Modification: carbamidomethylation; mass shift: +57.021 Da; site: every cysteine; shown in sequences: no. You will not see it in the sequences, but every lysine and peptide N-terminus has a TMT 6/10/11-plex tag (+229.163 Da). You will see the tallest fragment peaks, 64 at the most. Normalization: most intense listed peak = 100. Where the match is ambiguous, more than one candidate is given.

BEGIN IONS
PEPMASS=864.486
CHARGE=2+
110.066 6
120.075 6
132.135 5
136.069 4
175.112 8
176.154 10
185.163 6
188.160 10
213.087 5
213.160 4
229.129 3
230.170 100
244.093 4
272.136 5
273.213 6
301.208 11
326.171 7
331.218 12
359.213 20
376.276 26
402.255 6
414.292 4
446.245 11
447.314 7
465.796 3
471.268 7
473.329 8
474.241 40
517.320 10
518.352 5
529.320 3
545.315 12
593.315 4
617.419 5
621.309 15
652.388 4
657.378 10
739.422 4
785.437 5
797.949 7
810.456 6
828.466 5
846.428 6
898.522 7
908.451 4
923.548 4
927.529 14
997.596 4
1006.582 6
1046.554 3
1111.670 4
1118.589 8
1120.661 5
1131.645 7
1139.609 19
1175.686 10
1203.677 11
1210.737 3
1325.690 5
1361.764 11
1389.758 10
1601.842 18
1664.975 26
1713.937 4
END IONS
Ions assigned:
376.276 → y1 +K
652.388 → y3 +FE
739.422 → y4 +S
810.456 → y5 +A
923.548 → y6 +L
359.213 → b1 +E
446.245 → b2 +S
545.315 → b3 +V
1006.582 → y7-CH4SO
331.218 → a1
517.320 → a3
230.170 → whole tag
ID: ESVLM(+15.99)LASFEK (prob. 99%)
Modified residues: oxidation on M5
Calculated mass: 1726.9581 Da
Backbone bonds with an ion: 8 of 10
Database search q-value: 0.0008
Protein match: DNA-directed RNA polymerase III subunit RPC1 (POLR3A, O14802)
Protein positions: 1313-1323
Order taken from the database: L4-M5, F9-E10

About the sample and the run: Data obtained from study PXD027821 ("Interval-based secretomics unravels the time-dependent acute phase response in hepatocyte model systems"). organism=Homo sapiens. Conditions of this sample: material: secretome (cell culture supernatant). Digestion was done with trypsin. The data come from Q Exactive.